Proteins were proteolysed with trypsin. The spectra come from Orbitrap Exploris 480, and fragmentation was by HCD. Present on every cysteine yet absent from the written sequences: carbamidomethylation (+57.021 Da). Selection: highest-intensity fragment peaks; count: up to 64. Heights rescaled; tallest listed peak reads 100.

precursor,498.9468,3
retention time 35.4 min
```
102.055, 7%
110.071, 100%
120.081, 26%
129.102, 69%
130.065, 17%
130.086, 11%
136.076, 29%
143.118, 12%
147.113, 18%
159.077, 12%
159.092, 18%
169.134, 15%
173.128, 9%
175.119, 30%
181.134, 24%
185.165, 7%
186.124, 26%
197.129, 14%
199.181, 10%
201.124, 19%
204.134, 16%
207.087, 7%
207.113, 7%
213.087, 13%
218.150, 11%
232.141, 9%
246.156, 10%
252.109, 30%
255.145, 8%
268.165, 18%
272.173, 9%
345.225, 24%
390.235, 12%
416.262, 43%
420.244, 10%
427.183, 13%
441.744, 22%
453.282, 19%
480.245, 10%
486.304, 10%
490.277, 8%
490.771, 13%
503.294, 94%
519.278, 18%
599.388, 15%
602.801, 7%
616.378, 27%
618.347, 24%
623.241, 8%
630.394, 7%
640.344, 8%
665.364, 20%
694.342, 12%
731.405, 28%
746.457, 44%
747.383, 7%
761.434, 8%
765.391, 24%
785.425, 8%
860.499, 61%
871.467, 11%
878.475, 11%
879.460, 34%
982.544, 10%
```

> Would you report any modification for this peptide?
No, nothing to report.

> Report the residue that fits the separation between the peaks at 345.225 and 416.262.
Gap 71.037: alanine (A), residue mass 71.037.

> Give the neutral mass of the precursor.
It comes to 1493.819 Da, via (m/z − 1.00728) × 3.

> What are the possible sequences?
GKPVAPDVDLSAVAR
Certainty: high, 99%
Other candidates: none

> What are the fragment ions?
175.119 is y1, 246.156 is y2, 345.225 is y3, 416.262 is y4, 503.294 is y5, 616.378 is y6, 731.405 is y7, 186.124 is b2, 453.282 is b5, 665.364 is b7, 879.460 is b9, 268.165 is int. PVA, 427.183 is int. PDVD, 480.245 is int. PVAPD
Likely interfering peptide: HNFLTLPR [z=2] - 252.109 is b2, 272.173 is y2, 486.304 is y4, 599.388 is y5, 746.457 is y6, 860.499 is y7